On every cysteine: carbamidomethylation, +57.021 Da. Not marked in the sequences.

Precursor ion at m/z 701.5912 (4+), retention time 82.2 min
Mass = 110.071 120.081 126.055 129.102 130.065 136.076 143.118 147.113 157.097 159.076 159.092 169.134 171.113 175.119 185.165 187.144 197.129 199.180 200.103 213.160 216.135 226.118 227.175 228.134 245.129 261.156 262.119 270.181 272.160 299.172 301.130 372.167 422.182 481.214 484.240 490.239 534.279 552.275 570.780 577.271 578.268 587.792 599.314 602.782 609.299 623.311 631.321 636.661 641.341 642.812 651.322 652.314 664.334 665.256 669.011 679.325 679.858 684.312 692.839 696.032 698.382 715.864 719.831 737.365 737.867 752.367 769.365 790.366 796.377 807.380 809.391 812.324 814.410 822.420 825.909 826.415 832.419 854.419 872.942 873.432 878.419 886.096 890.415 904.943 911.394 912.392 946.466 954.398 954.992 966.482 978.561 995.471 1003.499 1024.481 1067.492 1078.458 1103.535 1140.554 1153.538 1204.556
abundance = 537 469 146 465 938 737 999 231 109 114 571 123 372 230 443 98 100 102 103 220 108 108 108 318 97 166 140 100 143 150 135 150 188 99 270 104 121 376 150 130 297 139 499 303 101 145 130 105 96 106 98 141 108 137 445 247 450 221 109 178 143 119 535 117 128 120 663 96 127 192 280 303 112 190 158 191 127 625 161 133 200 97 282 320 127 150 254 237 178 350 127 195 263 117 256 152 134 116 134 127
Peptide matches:
1. GLGASHQTGWTGLVAYHIM[Oxidation]QTGVSCR	0.99
Chemical formula: C120H187N37O37S2
Species: Phaffia rhodozyma
Observed mass: 2802.336 Da
Stretches of unproven order: G1-L2, S5-Q7, I18-M19, G22-V23, S24-C25
Identified fragments:
a2: 143.12
Y immonium: 136.08
y13^2+: 769.37
y15^2+: 854.42
W immonium: 159.09
H immonium: 110.07
y12^2+: 719.83
internal GV-CO: 129.10
internal LV-CO: 185.17
b2: 171.11
y16^2+: 904.94
b3: 228.13
y10^2+: 602.78
y5: 578.27
y8-CH4SO: 890.42
b9: 809.39
y9-CH4SO: 1003.50
y9: 1067.49
y6: 679.33
y1: 175.12
y11^2+: 684.31
internal LV: 213.16
y24^3+: 878.42
b10: 995.47
y7: 807.38
y14^2+ isotope: 826.42
y15-CH4SO^2+: 822.42
y3: 422.18
y16-CH4SO^2+: 872.94
y14^2+: 825.91
b4: 299.17
y10-CH4SO^2+: 570.78
internal AYH: 372.17
internal TGL: 272.16
y11-CH4SO^2+: 652.31
internal YH: 301.13
b12: 1153.54
b12^2+: 577.27
y13-CH4SO^2+ isotope: 737.87
y10: 1204.56
b8: 752.37
y13-CH4SO^2+: 737.37
y10-CH4SO: 1140.55
internal AS: 159.08
internal GV: 157.10
internal GLV: 270.18
b7: 651.32

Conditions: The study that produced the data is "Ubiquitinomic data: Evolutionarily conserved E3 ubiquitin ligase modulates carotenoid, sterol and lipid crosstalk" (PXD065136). The origin of the sample is Phaffia rhodozyma. Sample details: strain: CBS 6938; genotype: wild type; material: cells; time: 12 h culture; extract: K-ε-GG ubiquitin remnant peptide enrichment. Peptides were produced with trypsin as the protease. Instrument: Q Exactive HF-X; fragmentation: HCD.